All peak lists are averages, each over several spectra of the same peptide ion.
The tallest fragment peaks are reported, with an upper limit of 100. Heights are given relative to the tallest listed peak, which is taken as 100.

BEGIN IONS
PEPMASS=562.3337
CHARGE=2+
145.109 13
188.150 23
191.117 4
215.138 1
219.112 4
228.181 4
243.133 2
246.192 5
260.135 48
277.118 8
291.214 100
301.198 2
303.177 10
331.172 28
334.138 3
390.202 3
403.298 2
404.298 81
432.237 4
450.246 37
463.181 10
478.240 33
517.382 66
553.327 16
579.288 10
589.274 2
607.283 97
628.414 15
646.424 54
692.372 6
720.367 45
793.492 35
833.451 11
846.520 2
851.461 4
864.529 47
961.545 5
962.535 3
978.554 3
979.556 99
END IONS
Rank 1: (itraq4)-DAFELLK(itraq4) 99%
Mods: an iTRAQ 4-plex tag on the N-terminus and an iTRAQ 4-plex tag on K7
Share of listed intensity explained: 82%
Residues whose order the peaks leave open: none
Explained peaks:
ion	m/z
y1	291.214
b4	607.283
y2	404.298
y3	517.382
y4	646.424
b1	260.135
y6	864.529
b5	720.367
a3	450.246
y5	793.492
b3	478.240
b2	331.172
precursor-H2O++	553.327
y4-H2O	628.414
cleaved tag	145.109
b6	833.451
a4	579.288
a2	303.177
int(FE)	277.118
a5	692.372
int(AF-CO)	191.117
int(AF)	219.112
int(FEL)	390.202
b4-H2O	589.274
y6-H2O	846.520
int(EL)	243.133
int(EL-CO)	215.138

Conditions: Source organism: Plasmodium falciparum. Tandem mass spectra were obtained by HCD.